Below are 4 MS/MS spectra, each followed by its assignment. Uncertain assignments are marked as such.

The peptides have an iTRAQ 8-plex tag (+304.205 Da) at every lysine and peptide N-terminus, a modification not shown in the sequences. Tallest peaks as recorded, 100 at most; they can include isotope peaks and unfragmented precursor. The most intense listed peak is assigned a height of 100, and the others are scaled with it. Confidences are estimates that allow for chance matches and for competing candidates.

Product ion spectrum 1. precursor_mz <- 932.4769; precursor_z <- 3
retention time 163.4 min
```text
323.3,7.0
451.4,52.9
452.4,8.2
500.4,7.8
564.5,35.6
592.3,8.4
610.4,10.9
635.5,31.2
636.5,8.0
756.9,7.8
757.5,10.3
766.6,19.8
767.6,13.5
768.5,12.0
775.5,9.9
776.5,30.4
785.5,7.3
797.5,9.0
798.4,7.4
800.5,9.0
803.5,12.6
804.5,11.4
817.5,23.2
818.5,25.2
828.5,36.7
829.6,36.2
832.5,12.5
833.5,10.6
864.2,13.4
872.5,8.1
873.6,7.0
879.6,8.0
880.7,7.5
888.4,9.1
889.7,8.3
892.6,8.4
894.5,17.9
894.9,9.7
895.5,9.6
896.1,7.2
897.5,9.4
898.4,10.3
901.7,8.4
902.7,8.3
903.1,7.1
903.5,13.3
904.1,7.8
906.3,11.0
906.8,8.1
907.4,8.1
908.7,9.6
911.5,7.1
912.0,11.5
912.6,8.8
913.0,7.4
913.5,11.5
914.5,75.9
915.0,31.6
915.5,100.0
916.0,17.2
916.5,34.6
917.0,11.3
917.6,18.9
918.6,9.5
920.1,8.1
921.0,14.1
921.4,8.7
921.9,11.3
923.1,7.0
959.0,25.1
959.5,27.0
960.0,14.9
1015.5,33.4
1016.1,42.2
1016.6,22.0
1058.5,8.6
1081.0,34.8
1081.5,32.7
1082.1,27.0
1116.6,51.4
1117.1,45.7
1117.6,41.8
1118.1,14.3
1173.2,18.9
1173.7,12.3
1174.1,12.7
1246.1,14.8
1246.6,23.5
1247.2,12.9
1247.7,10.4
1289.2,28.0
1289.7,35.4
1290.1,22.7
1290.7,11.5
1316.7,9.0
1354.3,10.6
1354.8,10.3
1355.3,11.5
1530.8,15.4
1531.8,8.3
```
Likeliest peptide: SDLEM(ox)QYETLQEELMALK
Probability: 0.90
Error: -5.1 ppm | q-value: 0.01 | Taxon: Homo sapiens
Ions assigned: 451.4 (y(1)), 452.4 (y(1) M+1), 564.5 (y(2)), 592.3 (a(3)), 635.5 (y(3)), 636.5 (y(3) M+1), 756.9 (b(10)-H2O²⁺), 766.6 (y(4)), 879.6 (y(5)), 894.5 (b(12)²⁺), 959.0 (b(13)²⁺), 1015.5 (b(14)²⁺), 1081.0 (b(15)²⁺), 1116.6 (b(16)²⁺), 1173.2 (b(17)²⁺), 1316.7 (b(8)), 1530.8 (b(10)), 1531.8 (b(10) M+1)

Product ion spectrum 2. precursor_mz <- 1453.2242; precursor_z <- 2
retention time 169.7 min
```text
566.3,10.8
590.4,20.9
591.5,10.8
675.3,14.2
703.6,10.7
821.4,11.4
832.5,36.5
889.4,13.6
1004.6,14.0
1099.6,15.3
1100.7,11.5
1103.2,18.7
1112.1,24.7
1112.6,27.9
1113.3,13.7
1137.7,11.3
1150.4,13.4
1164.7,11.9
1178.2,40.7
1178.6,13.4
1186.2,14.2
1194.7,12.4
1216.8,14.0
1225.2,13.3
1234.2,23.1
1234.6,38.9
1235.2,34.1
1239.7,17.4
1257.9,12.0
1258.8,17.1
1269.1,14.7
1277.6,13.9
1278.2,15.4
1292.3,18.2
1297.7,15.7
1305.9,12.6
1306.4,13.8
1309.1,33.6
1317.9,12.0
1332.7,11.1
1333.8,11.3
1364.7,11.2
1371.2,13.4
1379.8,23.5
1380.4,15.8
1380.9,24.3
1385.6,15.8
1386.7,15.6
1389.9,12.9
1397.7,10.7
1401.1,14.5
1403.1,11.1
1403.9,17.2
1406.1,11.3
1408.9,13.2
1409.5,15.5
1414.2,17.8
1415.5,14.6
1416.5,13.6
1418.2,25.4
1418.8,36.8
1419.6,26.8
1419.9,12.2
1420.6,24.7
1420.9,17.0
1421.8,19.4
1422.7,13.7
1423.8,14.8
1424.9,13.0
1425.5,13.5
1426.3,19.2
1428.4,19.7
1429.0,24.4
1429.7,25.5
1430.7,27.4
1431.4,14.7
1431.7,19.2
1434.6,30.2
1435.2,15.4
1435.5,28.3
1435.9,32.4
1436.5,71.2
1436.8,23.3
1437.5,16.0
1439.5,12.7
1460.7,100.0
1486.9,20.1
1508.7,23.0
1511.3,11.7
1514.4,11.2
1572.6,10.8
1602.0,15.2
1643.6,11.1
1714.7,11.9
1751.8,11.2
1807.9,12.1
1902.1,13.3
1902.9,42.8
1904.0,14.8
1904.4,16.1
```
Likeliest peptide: GVEIEGPLSAQTNWDIAHMISGFE
Probability: 0.99
Error: +2.3 ppm | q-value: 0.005 | Taxon: Rattus norvegicus
Ions assigned: 590.4 (b(3)), 591.5 (b(3) M+1), 675.3 (a(4)), 703.6 (b(4)), 832.5 (b(5)), 889.4 (b(6)), 1004.6 (y(9)), 1099.6 (b(8)), 1100.7 (b(8) M+1), 1239.7 (b(10)-H2O), 1385.6 (b(11)), 1386.7 (b(11) M+1), 1486.9 (b(12)), 1902.1 (b(15)), 1902.9 (y(17)-NH3), 1904.0 (y(17)-NH3 M+1)

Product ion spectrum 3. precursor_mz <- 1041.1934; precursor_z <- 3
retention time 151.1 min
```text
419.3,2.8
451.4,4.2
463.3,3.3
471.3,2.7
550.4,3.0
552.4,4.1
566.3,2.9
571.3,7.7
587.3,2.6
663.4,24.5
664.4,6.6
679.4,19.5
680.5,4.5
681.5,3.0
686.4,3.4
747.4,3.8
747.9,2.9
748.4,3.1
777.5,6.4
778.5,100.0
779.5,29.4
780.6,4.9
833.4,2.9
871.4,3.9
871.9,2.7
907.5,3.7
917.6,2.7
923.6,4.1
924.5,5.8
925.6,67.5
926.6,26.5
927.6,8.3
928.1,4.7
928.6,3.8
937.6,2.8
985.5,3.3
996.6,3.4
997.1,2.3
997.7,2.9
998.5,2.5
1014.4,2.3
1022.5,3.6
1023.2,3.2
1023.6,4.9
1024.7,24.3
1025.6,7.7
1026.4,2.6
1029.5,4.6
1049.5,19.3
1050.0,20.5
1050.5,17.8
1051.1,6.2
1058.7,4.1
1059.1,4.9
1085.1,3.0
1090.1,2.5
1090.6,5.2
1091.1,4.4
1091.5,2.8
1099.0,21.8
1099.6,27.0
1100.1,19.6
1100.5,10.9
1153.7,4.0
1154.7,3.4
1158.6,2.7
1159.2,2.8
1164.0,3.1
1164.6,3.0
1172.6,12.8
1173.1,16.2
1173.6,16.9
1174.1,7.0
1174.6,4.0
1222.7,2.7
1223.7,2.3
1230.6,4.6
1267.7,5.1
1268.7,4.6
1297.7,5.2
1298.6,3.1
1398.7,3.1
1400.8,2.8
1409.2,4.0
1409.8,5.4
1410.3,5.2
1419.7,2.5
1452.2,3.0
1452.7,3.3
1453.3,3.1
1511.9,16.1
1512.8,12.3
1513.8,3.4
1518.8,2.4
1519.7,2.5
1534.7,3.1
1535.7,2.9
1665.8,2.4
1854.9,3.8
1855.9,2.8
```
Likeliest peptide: NMIPFDQM(ox)TIDDLNEVFPETK
Probability: 0.60
Other possibilities: NM(ox)IPFDQMTIDDLNEVFPETK, probability 0.40
The doubt is over which residue is modified.
Taxon: Rattus norvegicus
Ions assigned for the first candidate: 419.3 (b(1)), 451.4 (y(1)), 550.4 (b(2)), 552.4 (y(2)), 663.4 (b(3)), 778.5 (y(4)), 779.5 (y(4) M+1), 871.4 (b(12)²⁺), 925.6 (y(5)), 926.6 (y(5) M+1), 928.1 (b(13)²⁺), 1022.5 (b(6)), 1024.7 (y(6)), 1025.6 (y(6) M+1), 1049.5 (b(15)²⁺), 1099.0 (b(16)²⁺), 1153.7 (y(7)), 1154.7 (y(7) M+1), 1172.6 (b(17)²⁺), 1267.7 (y(8)), 1268.7 (y(8) M+1), 1297.7 (b(8)), 1298.6 (b(8) M+1), 1398.7 (b(9)), 1511.9 (b(10)), 1512.8 (b(10) M+1), 1854.9 (b(13)), 1855.9 (b(13) M+1)

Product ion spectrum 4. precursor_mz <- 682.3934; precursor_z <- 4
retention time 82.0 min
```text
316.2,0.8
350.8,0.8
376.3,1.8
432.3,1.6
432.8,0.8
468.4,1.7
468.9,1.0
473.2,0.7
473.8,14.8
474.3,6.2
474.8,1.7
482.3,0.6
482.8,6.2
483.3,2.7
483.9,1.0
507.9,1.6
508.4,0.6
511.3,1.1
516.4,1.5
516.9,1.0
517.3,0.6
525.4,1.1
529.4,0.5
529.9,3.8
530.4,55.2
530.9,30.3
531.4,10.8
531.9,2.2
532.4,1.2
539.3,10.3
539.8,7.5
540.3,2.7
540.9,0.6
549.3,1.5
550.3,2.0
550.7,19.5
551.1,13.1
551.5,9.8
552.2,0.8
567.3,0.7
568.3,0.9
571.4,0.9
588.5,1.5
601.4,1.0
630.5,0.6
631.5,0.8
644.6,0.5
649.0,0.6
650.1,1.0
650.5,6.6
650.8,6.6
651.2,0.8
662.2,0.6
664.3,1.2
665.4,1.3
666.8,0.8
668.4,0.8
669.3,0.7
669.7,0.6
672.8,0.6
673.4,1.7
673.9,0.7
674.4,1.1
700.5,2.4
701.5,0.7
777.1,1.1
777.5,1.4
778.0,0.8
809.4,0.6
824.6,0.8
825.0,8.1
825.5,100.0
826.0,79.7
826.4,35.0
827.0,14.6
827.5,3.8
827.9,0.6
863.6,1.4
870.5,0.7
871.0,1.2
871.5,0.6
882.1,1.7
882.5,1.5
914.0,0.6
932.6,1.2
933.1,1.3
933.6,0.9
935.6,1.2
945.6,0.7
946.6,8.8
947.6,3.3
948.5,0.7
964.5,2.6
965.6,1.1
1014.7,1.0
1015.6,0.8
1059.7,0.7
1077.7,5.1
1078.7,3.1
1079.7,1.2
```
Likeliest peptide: APQVYTIPPPKEQM(ox)AK
Probability: 0.90
Error: -5.9 ppm | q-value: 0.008
Ions assigned: 539.3 (b(7)²⁺), 550.7 (y(9)³⁺), 700.5 (b(4)), 701.5 (b(4) M+1), 825.5 (y(9)²⁺), 946.6 (b(6)-H2O), 964.5 (b(6)), 965.6 (b(6) M+1), 1077.7 (b(7)), 1078.7 (b(7) M+1)

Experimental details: The sample under study is from Rattus norvegicus. Affinity purification of Flag-tagged MEF2A from primary neonatal rat cardiomyocytes was used to define the MEF2A interactome. Anti-Flag magnetic bead IP, acidic elution, trypsin digestion, iTRAQ 6-plex labelling, pooled, C18 desalting and high-pH reversed-phase fractionation; nano-LC C18 on Orbitrap Fusion with SPS-MS3 quantification. Recorded for this sample: strain: Sprague Dawley; material: primary neonatal cardiomyocytes; treatment: anti-Flag immunoprecipitation; medium: DMEM/F12 with 10% fetal bovine serum; mixed conditions: 3 Flag-MEF2A transfected and 3 non-transfected control IPs. Proteolysis: trypsin. Fragmentation: CID; instrument: Orbitrap Fusion. Fragment m/z values are accurate only to about 0.5.